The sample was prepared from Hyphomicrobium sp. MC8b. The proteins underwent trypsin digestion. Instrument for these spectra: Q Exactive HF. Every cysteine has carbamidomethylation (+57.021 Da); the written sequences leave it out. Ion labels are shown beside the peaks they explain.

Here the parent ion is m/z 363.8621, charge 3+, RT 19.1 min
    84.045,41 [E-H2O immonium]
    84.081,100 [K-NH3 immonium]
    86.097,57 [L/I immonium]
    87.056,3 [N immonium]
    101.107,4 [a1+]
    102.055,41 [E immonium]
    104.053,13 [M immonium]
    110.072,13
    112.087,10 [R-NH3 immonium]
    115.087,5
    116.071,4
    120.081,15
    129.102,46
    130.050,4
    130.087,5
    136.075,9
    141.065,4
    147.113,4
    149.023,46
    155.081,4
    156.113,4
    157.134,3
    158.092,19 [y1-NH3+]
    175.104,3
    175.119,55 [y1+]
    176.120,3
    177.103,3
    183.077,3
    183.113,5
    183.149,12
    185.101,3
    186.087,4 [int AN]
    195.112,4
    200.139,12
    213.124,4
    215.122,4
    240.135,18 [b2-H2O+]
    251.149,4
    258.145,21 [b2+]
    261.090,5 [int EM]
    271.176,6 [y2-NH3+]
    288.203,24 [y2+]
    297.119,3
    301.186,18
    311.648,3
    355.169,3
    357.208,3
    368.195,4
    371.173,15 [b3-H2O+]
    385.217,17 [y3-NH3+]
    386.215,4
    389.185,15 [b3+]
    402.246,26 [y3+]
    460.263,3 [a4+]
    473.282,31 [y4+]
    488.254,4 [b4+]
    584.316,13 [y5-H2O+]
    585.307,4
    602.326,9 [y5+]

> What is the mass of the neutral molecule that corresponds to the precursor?
Neutral mass = 3 × (m/z − 1.00728) = 1088.564 Da.

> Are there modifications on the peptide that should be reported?
The answer is no.

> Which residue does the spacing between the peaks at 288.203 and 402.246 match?
Spacing 114.043 -> asparagine (N), residue mass 114.043.

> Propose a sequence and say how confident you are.
1) KEMVEANLR, probability 99%

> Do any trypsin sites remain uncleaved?
Yes, 1: after K1.

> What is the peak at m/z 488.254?
The signal at m/z 488.254 corresponds to b4+, namely the first 4 residues (KEMV), charge 1+.